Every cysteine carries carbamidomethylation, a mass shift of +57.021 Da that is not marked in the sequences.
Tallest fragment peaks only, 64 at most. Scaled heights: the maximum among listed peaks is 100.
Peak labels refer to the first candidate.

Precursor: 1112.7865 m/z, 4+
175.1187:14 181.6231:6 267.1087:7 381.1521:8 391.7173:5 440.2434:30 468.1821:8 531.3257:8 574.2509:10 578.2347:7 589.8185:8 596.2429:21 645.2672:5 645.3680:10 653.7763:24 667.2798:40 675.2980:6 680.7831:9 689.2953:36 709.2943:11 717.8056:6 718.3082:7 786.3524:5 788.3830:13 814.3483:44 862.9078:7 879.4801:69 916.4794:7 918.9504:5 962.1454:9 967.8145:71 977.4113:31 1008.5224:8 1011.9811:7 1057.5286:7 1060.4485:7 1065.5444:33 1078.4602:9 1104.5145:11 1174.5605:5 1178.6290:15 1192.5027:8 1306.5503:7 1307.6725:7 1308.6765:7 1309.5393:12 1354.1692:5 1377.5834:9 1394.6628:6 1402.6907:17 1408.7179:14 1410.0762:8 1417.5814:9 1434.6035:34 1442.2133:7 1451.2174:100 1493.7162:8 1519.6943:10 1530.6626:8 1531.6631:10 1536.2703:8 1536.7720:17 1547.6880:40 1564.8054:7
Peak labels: {"y1": 175.12, "y5": 531.33, "y6": 645.37, "y7++": 391.72, "y8": 879.48, "y8++": 440.24, "y9": 1008.52, "y10": 1065.54, "y11": 1178.63, "y11++": 589.82, "y12": 1307.67, "y13": 1408.72, "y15": 1564.81, "y19++": 1057.53, "y24++": 1354.17, "y25++": 1402.69, "y26++": 1451.22, "y26+++": 967.81, "y28++": 1536.27, "y38+++": 1394.66, "b2": 267.11, "b3": 381.15, "b4": 468.18, "b5": 596.24, "b6": 667.28, "b7": 814.35, "b8": 977.41, "b9": 1078.46, "b10": 1192.50, "b11": 1306.55, "b11++": 653.78, "b12": 1377.58, "b12++": 689.30, "b13": 1434.60, "b13++": 717.81, "b14": 1547.69, "y26-H2O++": 1442.21, "b5-H2O": 578.23, "b9-H2O": 1060.45, "b11-NH3++": 645.27, "b12-NH3++": 680.78, "b13-NH3": 1417.58, "b13-NH3++": 709.29, "b14-NH3": 1530.66, "a7": 786.35, "a14": 1519.69, "internal-PPSYE": 574.25, "internal-PPSYET": 675.30, "b13++ M+1": 718.31, "y12 M+1": 1308.68, "b14-NH3 M+1": 1531.66, "y28++ M+1": 1536.77}
Proposed sequence: (ac)-SHNSQAFYTNNAGLPPSYETIKEEYGVTELGEPHNSAVVR
Posterior probability: 99%
Modified residues: acetylation on the N-terminus | Formula: C195H291N53O67 | Mass error: +4.0 ppm | Bonds covered: 27 of 39 | Measured neutral mass: 4447.117 Da | Order not shown by the fragments: S1-H2, S17-I21, K22-Y25, G26-V27, S36-V39

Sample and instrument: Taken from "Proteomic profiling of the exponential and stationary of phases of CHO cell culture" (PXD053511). Species of origin: Cricetulus griseus. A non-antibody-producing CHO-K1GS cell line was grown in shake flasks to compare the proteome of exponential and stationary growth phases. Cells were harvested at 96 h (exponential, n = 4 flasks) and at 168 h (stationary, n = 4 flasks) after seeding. Cells treated briefly with cycloheximide, pelleted, RIPA lysis with sonication, semi-automated SP3 tryptic digestion; nano-LC C18 (50 cm PepMap) 140 min gradient, Orbitrap Eclipse positive-mode DDA with HCD, Orbitrap MS2. Experimental condition: strain: CHO-K1GS (non-antibody producing); material: cell pellet; medium: CD FortiCHO with 4 mM L-glutamine; treatment: cycloheximide before harvest; dose: 100 µg/ml for 5 min; time: 96 h (exponential phase). Proteolysis was carried out with trypsin. Instrument: Orbitrap Eclipse; fragmentation: HCD.